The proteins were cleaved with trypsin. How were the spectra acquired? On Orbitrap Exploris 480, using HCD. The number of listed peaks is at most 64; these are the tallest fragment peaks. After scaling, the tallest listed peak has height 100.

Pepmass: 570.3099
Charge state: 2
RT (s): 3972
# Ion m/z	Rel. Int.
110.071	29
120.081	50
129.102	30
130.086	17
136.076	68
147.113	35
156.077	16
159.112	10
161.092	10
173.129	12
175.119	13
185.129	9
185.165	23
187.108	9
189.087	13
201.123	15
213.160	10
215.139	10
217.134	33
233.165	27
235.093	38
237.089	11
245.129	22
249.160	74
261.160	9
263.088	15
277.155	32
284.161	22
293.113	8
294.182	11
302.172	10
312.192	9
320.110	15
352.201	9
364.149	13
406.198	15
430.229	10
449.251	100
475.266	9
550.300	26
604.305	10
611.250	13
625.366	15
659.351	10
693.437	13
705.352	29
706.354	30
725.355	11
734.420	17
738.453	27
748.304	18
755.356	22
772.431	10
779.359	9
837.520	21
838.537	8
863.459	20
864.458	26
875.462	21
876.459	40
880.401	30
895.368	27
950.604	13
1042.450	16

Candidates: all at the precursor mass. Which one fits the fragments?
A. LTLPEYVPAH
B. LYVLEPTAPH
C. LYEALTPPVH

C fits best.

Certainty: near certain
Explained peaks: 110.07 immonium H; 136.08 immonium Y; 156.08 y1; 249.16 a2; 277.16 b2; 294.18 internal-PPV; 312.19 internal-LTP; 352.20 y3; 364.15 internal-YEA; 406.20 b3; 449.25 y4; 550.30 y5; 734.42 y7; 863.46 y8